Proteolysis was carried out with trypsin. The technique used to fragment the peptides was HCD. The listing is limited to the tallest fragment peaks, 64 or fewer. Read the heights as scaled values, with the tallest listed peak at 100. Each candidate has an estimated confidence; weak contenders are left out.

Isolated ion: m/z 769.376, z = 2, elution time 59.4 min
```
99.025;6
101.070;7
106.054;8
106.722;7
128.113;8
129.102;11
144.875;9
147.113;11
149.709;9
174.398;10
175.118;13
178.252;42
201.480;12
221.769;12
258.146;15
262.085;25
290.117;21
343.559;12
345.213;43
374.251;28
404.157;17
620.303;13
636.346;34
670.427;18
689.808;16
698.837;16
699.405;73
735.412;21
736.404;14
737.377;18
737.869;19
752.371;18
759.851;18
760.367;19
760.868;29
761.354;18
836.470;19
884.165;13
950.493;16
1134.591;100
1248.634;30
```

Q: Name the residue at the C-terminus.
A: Arginine, written R.

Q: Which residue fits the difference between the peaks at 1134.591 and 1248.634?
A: Here the gap is 114.043, a match for asparagine (N) with its residue mass of 114.043.

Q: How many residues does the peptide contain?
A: 14 amino acid residues.

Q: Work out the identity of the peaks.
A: y1 = 175.118, y3 = 374.251, y5 = 636.346, y6 = 735.412, y7 = 836.470, y8 = 950.493, y10 = 1134.591, y11 = 1248.634, b3 = 290.117, b4 = 404.157, prec-CH4SO++ = 737.377, prec-H2O++ = 760.367, prec-NH3++ = 760.868, int M(ox)N = 262.085

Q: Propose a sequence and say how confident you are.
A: AAM(ox)NPSNTVFDAKR - 0.99

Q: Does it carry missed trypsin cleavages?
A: 1 found, after K13.

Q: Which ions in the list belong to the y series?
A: y1, y3, y5, y6, y7, y8, y10 and y11.

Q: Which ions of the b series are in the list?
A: b3 and b4.